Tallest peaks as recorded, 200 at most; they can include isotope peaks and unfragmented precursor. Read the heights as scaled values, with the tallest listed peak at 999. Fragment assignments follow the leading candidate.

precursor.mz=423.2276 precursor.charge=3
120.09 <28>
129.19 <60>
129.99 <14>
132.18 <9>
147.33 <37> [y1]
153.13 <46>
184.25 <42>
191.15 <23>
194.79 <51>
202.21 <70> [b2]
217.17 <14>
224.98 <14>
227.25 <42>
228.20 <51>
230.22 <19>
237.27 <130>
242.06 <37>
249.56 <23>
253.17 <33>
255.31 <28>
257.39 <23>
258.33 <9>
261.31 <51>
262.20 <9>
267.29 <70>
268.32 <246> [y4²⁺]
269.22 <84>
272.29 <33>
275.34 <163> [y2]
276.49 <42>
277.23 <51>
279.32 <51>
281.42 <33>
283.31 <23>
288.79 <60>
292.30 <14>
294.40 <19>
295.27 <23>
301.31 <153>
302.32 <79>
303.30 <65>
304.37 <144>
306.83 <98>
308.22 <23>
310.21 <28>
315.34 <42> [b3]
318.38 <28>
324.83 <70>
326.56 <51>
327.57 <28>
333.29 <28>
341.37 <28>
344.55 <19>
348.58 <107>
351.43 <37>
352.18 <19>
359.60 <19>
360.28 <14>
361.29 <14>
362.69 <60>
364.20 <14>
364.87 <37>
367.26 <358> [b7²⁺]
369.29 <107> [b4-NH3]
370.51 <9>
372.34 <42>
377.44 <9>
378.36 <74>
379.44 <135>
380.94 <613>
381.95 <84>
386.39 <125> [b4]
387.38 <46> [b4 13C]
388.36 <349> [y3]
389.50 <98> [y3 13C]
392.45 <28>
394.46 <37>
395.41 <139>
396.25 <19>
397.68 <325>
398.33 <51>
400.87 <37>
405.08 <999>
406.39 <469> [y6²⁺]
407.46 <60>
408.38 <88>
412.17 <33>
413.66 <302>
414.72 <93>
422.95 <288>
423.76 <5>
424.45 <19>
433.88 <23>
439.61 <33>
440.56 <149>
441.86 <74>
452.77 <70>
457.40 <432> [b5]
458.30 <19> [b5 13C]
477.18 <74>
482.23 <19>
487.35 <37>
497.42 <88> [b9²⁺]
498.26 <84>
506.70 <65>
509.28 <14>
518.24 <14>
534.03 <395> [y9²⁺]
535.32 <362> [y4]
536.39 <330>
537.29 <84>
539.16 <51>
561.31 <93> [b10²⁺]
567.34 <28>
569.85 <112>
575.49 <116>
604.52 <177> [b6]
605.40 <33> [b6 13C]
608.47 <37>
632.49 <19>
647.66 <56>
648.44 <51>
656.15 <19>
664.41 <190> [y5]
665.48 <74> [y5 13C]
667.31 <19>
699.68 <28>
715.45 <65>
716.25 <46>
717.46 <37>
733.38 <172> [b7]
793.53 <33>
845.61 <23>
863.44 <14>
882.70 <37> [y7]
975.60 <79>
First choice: SNIAAFEFIQK, 99%
Molecular formula: C59H90N14O17 | Mass error: +0.1 ppm | Intensity explained: 35% | Bond coverage: 9 of 10 | Neutral mass: 1266.661 Da | Order not shown by the fragments: S1-N2

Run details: The study covers Bathymodiolus thermophilus and Bathymodiolus azoricus. Sample details: material: gill tissue. The protease used was trypsin. MS2 resolution: low (0.5 m/z tolerance).